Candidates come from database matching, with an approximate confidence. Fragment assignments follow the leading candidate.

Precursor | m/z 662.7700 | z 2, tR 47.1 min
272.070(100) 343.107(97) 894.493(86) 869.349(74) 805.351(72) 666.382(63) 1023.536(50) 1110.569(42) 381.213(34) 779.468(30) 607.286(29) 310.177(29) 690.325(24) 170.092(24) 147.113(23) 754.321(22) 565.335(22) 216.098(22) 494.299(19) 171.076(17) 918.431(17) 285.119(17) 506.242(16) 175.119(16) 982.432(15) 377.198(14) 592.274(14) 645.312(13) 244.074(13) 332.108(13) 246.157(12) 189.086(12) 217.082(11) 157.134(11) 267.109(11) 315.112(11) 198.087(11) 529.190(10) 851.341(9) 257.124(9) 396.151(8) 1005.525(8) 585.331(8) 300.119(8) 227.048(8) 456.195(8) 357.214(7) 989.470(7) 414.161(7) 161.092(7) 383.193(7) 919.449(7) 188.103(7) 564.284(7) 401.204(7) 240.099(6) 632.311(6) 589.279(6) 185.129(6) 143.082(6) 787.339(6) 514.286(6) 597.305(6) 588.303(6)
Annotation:
175.119 → y1 +R
246.157 → y2 +A
377.198 → y3 +M
506.242 → y4 +E
607.286 → y5 +T
754.321 → y6 +M[Oxidation]
869.349 → y7 +D
982.432 → y8 +L
272.070 → b2 +C[Carbamidomethyl]Q[Ammonia-loss]
343.107 → b3 +A
456.195 → b4 +L
589.279 → y5-H2O
690.325 → y6-CH4SO
805.351 → y7-CH4SO
851.341 → y7-H2O
918.431 → y8-CH4SO
989.470 → y9-CH4SO
244.074 → a2
315.112 → a3
Top candidate: C[Carbamidomethyl]Q[Ammonia-loss]ALDM[Oxidation]TEMAR
Conf.: 75%
Next best: none
Measured neutral mass: 1323.525 Da

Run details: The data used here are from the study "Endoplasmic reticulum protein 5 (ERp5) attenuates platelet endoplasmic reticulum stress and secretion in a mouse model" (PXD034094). The sample derives from Mus musculus. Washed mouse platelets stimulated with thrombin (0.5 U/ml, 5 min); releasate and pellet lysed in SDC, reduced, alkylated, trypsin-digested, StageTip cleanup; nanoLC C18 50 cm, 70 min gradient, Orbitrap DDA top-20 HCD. Recorded for this sample: genotype: wild type; material: platelet releasate; treatment: thrombin 0.5 U/ml; time: 5 min; sex: male. The proteins were cleaved with trypsin. Instrument: Q Exactive HF, HCD.